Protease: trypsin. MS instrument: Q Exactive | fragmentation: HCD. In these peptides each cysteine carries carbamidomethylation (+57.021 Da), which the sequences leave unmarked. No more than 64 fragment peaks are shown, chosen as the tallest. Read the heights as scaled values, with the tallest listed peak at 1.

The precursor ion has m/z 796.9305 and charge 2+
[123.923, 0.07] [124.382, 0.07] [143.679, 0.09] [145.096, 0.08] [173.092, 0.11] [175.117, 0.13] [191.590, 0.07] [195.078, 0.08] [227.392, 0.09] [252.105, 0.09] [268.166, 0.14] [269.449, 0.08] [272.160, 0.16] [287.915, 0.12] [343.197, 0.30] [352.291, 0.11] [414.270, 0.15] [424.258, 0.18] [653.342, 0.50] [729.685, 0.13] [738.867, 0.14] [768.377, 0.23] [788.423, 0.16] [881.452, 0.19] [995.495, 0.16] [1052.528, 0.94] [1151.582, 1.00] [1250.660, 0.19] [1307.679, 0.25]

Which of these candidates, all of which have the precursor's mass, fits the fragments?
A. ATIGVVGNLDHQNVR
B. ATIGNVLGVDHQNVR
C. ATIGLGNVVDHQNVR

A
Totals of matched b and y ions: 11 for A, 7 for B and 7 for C.

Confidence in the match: very strong, 99%
Explained peaks:
- a2, 145.10
- b2, 173.09
- y1, 175.12
- b3-H2O, 268.17
- internal TIG, 272.16
- b4, 343.20
- b5-H2O, 424.26
- y5, 653.34
- y6, 768.38
- precursor-NH3^2+, 788.42
- y7, 881.45
- y8, 995.50
- y9, 1052.53
- y10, 1151.58
- y11, 1250.66
- y12, 1307.68